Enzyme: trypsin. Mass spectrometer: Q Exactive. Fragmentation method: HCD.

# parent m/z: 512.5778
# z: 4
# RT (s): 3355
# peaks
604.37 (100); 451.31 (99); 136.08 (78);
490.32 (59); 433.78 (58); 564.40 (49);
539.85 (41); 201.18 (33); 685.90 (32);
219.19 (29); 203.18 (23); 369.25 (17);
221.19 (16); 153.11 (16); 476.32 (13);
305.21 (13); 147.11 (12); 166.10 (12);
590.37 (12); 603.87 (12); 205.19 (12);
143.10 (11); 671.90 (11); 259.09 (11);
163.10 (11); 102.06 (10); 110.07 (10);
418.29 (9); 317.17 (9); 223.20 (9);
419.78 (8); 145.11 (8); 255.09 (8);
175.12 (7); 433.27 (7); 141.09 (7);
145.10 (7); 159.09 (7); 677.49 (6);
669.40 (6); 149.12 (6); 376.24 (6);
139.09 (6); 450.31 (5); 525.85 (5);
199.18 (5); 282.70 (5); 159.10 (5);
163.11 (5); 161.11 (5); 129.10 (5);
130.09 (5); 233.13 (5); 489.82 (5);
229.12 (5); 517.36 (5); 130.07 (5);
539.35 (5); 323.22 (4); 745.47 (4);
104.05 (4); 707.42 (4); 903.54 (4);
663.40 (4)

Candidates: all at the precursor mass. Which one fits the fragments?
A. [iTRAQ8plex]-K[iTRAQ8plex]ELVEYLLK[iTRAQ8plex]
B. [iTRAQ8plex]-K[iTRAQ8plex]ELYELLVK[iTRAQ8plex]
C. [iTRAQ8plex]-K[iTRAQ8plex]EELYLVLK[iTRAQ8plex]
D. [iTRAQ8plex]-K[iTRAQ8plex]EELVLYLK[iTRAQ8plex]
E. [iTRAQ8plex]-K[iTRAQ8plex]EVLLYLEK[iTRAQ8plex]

Candidate A.

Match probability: 99%
Labelled peaks: imm. E = 102.06, imm. Y = 136.08, int(VE) = 229.12, y2^2+ = 282.70, whole tag = 305.21, b1^2+ = 369.25, b2^2+ = 433.78, y1 = 451.31, b3^2+ = 490.32, b4^2+ = 539.85, y2 = 564.40, b5^2+ = 604.37, y3 = 677.49, b6^2+ = 685.90